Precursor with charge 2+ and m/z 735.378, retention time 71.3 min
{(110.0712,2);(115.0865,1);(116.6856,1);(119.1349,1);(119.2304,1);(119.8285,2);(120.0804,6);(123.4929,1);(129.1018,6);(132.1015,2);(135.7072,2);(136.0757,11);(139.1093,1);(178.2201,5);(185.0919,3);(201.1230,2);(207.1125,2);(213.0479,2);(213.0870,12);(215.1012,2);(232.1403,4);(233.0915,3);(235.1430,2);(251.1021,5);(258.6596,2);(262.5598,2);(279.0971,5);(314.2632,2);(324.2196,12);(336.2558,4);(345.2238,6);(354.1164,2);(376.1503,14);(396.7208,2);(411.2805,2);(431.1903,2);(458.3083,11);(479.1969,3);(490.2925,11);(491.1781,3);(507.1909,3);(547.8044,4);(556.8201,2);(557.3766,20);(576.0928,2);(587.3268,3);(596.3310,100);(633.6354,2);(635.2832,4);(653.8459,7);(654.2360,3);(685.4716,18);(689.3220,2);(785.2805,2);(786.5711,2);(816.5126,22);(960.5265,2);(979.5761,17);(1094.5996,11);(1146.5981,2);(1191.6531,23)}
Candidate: YDPDYMKVILGR, 99%
Formula: C67H104N16O19S
Theoretical neutral mass: 1468.7384 Da
Share of listed intensity explained: 78%
Backbone bonds with an ion: 10 of 11
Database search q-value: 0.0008
Peak labels: 136.08 = imm(Y), 185.09 = int. DP-CO, 213.09 = int. DP, 232.14 = y2, 251.10 = a2, 279.10 = b2, 345.22 = y3, 376.15 = b3, 458.31 = y4, 490.29 = y8 2+, 491.18 = b4, 507.19 = int. PDYM, 547.80 = y9 2+, 557.38 = y5, 587.33 = y10-H2O 2+, 596.33 = y10 2+, 635.28 = int. PDYMK, 653.85 = y11 2+, 654.24 = b5, 685.47 = y6, 785.28 = b6, 816.51 = y7, 979.58 = y8, 1094.60 = y9, 1191.65 = y10

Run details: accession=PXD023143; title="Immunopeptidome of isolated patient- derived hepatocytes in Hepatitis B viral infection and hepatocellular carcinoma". Species sampled: Homo sapiens. Recorded for this sample: extract: HLA-I bound peptides (immunoprecipitation). Data were acquired on peptides that had not been treated with a protease. Recorded with HCD fragmentation (instrument: Orbitrap Fusion Lumos).